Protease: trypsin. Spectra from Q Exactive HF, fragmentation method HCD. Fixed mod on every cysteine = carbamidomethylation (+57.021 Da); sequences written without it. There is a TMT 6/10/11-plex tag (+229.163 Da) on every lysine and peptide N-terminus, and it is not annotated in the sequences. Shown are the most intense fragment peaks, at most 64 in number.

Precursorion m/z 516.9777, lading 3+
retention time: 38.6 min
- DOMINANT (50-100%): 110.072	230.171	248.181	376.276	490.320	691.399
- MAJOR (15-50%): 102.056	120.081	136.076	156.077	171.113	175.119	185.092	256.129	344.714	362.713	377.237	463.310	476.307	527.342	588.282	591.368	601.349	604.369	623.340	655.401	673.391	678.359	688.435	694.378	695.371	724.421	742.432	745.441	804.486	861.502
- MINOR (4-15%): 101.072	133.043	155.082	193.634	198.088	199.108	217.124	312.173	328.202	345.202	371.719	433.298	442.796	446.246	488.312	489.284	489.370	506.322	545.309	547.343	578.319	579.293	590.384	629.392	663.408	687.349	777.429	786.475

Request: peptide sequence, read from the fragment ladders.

With a charge of 3+, the precursor at m/z 516.9777 amounts to 1547.911 Da as a neutral molecule.

The y series goes from the C-terminus, and its starting value is water plus a proton (19.018):
y1 376.276: +357.258 = K(+229.16)
y2 490.320: +114.044 = N
y3 591.368: +101.048 = T
y5 745.441: +154.073 = a gap that could be G + P
Last y -> MH+ (whole peptide): 803.48 = a gap that this step does not resolve

b ions read from the N-terminal end; the starting point is a proton (1.007):
b1 377.237: +376.230 = F with the terminal +229.16
b2 476.307: +99.070 = V
b3 547.343: +71.036 = A
b4 604.369: +57.026 = G
b5 691.399: +87.030 = S
b6 804.486: +113.087 = L/I
b7 861.502: +57.016 = G

The complement of y 591.368 lies 97.06 from b 861.502: P

The match is the peptide FVAGSLGPTNK. Its calculated mass is 1547.908 Da. Note that the steps do not separate L from I.

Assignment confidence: confident, 99%
Annotation: y1 (376.276); y2 (490.320); y3 (591.368); y4 2+ (344.714); y5 (745.441); b1 (377.237); b2 (476.307); b3 (547.343); b4 (604.369); b5 (691.399); b6 (804.486); b7 (861.502); b5-H2O (673.391); b6-H2O (786.475); a5 (663.408); int(GPT) (256.129); imm F (120.081); tag ion (230.171)